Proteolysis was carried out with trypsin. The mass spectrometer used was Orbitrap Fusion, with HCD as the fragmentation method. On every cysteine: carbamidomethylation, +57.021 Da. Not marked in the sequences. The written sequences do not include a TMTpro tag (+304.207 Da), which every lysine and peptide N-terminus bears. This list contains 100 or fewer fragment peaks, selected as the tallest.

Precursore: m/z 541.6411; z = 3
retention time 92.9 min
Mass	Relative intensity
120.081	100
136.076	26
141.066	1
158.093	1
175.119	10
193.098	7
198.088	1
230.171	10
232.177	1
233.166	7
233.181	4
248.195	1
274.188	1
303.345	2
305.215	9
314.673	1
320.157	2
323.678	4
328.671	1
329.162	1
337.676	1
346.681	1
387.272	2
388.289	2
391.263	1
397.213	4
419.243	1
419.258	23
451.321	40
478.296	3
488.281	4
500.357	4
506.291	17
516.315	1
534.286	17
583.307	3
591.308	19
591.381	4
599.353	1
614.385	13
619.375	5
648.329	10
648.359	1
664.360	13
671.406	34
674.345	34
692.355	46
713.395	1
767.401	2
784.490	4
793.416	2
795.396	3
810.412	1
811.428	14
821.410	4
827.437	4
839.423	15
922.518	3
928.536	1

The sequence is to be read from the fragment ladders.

Precursor m/z 541.6411 at 3+ works out to 1621.901 Da neutral mass.

y series, reading in from the C-terminus, initial value water plus a proton (19.018):
y1 451.321: +432.303 = K(+304.21)
y2 614.385: +163.064 = Y
y3 671.406: +57.021 = G
y4 784.490: +113.084 = L/I
Mass difference, last y ion to MH+: 838.42 = a stretch of undetermined residues

b ions in order from the N-terminus, measured from a proton (1.007):
b1 419.258: +418.251 = N with the terminal +304.21
b2 534.286: +115.028 = D
b3 591.308: +57.022 = G
b4 692.355: +101.047 = T
b5 839.423: +147.068 = F

The peptide in the match is NDGTFIGYK, at 1621.896 Da by calculation. The steps do not tell L from I, so the letters chosen there are not shown by the ladders.

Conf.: almost certain
Assigned peaks: y1 = 451.321 | y2 = 614.385 | y3 = 671.406 | y4 = 784.490 | b1 = 419.258 | b2 = 534.286 | b3 = 591.308 | b4 = 692.355 | b5 = 839.423 | b4-H2O = 674.345 | b5-H2O = 821.410 | a1 = 391.263 | a2 = 506.291 | a4 = 664.360 | a5 = 811.428 | F immonium = 120.081 | Y immonium = 136.076 | intact tag = 305.215